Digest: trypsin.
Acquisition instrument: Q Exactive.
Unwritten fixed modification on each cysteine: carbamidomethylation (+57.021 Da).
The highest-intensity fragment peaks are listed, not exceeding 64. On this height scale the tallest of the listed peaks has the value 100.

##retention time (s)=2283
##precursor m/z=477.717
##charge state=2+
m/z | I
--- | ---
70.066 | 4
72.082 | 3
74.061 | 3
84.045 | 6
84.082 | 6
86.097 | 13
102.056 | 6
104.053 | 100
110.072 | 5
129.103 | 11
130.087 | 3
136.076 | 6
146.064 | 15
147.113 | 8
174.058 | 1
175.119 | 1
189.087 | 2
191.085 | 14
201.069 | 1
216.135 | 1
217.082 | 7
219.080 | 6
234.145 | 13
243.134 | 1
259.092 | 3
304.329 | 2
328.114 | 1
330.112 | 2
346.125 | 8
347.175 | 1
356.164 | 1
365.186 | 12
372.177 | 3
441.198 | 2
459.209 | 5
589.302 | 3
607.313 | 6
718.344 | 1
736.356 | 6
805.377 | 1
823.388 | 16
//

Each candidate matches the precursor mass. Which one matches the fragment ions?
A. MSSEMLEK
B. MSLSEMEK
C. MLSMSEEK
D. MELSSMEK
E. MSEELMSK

Candidate E. Tally of matched b and y ions: 4 for A, 4 for B, 2 for C, 2 for D and 7 for E.

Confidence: firm, 99%
Annotation: 147.11 [y1] | 234.15 [y2] | 365.19 [y3] | 607.31 [y5] | 736.36 [y6] | 823.39 [y7] | 219.08 [b2] | 129.10 [y1-18] | 130.09 [y1-17] | 216.14 [y2-18] | 347.18 [y3-18] | 589.30 [y5-18] | 718.34 [y6-18] | 805.38 [y7-18] | 201.07 [b2-18] | 330.11 [b3-18] | 191.09 [a2] | 189.09 [int SE-28] | 217.08 [int SE] | 243.13 [int EL] | 259.09 [int EE] | 328.11 [int SEE-18] | 346.13 [int SEE] | 372.18 [int EEL] | 459.21 [int SEEL] | 84.05 [imm(E-18)] | 84.08 [imm(K-17)] | 86.10 [imm(L/I)] | 102.06 [imm(E)] | 104.05 [imm(M)]